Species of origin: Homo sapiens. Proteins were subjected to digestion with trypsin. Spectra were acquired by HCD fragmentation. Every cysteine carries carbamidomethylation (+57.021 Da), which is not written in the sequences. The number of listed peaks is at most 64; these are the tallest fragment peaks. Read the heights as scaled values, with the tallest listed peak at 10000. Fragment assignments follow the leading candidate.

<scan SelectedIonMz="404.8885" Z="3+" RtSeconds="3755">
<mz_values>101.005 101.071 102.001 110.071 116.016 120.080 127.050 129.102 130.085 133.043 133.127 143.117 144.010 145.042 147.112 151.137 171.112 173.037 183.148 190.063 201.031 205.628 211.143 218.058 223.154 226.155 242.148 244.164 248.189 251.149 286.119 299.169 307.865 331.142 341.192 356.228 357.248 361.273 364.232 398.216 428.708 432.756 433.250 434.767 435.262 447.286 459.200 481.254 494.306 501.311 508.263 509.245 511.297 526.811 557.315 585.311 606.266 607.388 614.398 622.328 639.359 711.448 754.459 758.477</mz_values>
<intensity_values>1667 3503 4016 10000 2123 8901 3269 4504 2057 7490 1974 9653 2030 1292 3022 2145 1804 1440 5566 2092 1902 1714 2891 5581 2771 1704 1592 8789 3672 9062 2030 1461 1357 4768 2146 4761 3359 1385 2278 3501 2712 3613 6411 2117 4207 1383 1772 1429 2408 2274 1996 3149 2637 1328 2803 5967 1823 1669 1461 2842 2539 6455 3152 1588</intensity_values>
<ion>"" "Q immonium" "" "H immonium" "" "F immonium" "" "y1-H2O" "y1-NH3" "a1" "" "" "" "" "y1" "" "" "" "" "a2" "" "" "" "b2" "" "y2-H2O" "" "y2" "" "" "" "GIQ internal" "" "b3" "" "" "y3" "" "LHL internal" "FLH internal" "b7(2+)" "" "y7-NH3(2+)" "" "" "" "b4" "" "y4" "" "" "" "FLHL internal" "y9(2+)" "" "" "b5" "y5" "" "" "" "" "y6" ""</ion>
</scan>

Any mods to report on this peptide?
No, nothing to report.

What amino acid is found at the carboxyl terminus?
Lysine, K.

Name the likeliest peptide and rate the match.
CGIQFLHLPK (0.99)

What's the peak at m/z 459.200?
The peak at m/z 459.200 belongs to b4, i.e. the first 4 residues (CGIQ), charge 1+.